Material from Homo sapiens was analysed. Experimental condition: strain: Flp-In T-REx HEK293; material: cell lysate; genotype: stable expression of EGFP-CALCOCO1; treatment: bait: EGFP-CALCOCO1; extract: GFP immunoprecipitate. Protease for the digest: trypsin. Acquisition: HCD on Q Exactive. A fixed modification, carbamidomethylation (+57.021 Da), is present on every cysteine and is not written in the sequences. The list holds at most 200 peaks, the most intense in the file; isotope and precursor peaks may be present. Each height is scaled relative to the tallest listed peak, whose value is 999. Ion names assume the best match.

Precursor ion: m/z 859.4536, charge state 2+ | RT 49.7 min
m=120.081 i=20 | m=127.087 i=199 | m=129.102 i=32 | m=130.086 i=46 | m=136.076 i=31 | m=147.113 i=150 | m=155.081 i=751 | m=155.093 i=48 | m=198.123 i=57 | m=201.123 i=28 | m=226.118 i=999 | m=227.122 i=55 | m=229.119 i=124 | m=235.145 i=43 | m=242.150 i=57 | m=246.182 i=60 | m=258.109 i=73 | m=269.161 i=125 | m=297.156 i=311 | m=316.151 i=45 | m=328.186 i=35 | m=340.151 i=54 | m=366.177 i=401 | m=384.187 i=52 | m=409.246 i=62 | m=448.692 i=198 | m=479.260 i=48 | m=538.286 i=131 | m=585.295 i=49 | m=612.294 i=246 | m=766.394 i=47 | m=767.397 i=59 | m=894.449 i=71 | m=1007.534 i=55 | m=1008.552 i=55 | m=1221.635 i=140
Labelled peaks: {"147.11": "y1", "246.18": "y2", "409.25": "y3", "538.29": "y4", "766.39": "y6", "894.45": "y7", "1007.53": "y8", "1221.64": "y10", "155.08": "b2", "226.12": "b3", "297.16": "b4", "384.19": "b5", "612.29": "b7", "129.10": "y1-H2O", "130.09": "y1-NH3", "366.18": "b5-H2O", "479.26": "b6-H2O", "127.09": "a2", "198.12": "a3", "269.16": "a4", "201.12": "int. SL", "229.12": "int. LD", "242.15": "int. IQ", "258.11": "int. QE", "316.15": "int. SLD", "328.19": "int. LDV", "136.08": "imm Y", "227.12": "b3 13C"}
Possible peptides:
  [Delta:H(2)C(2)]-AGAASLDVIQEVEYVK (confidence 90%)
Mods: an acetaldehyde adduct on the N-terminus; Monoisotopic mass: 1716.8934 Da; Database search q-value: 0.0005